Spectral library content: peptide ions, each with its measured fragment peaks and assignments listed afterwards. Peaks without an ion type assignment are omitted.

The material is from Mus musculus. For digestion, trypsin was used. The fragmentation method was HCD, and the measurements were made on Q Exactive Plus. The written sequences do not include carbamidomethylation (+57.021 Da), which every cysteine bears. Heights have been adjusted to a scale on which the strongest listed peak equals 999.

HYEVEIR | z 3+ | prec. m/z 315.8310
72.081 / 933 immonium V; 84.045 / 321 immonium E-H2O; 86.097 / 999 immonium L/I; 102.055 / 308 immonium E; 110.071 / 354 immonium H
112.087 / 53 immonium R-NH3; 136.075 / 72 immonium Y; 158.092 / 164 y1-NH3; 175.119 / 508 y1; 271.176 / 59 y2-NH3
273.134 / 100 a2; 288.202 / 512 y2; 301.129 / 297 b2; 399.234 / 297 y3-H2O; 412.160 / 531 b3-H2O
417.244 / 281 y3; 430.171 / 206 b3; 529.235 / 59 b4
Estimated confidence: probable, 95%

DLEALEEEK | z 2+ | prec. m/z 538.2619
84.045 / 121 immonium E-H2O; 84.081 / 188 immonium K-NH3; 86.097 / 546 immonium L/I; 102.055 / 117 immonium E; 129.102 / 330 y1-H2O
130.086 / 94 y1-NH3; 147.112 / 150 y1; 201.123 / 999 a2; 211.107 / 44 b2-H2O; 215.138 / 34 internal LE-CO
229.118 / 241 b2; 243.133 / 58 internal LE; 258.144 / 65 y2-H2O; 276.155 / 84 y2; 340.149 / 120 b3-H2O
387.182 / 65 y3-H2O; 405.198 / 57 y3; 516.227 / 52 y4-H2O; 534.240 / 102 y4; 647.323 / 114 y5
718.360 / 219 y6; 847.399 / 215 y7
Estimated confidence: secure, 99%

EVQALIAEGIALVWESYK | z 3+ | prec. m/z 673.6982
147.113 / 538 y1; 157.133 / 331 internal AL-CO; 159.091 / 826 immonium W; 185.129 / 205 internal AL; 199.180 / 165 internal LI-CO
200.103 / 107 internal QA; 201.087 / 125 internal AE; 201.123 / 481 a2; 213.159 / 105 internal LV; 227.174 / 100 internal LI
228.134 / 146 internal VQ; 229.118 / 115 b2; 310.175 / 336 y2; 316.129 / 110 internal WE; 339.165 / 613 b3-H2O
397.208 / 536 y3; 410.202 / 559 b4-H2O; 428.213 / 156 b4; 508.238 / 113 y4-H2O; 523.288 / 329 b5-H2O
526.248 / 450 y4; 541.298 / 341 b5; 636.375 / 124 b6-H2O; 654.380 / 318 b6; 712.326 / 994 y5
811.396 / 999 y6; 911.480 / 409 b9; 924.484 / 798 y7; 995.516 / 607 y8
Estimated confidence: secure, 99%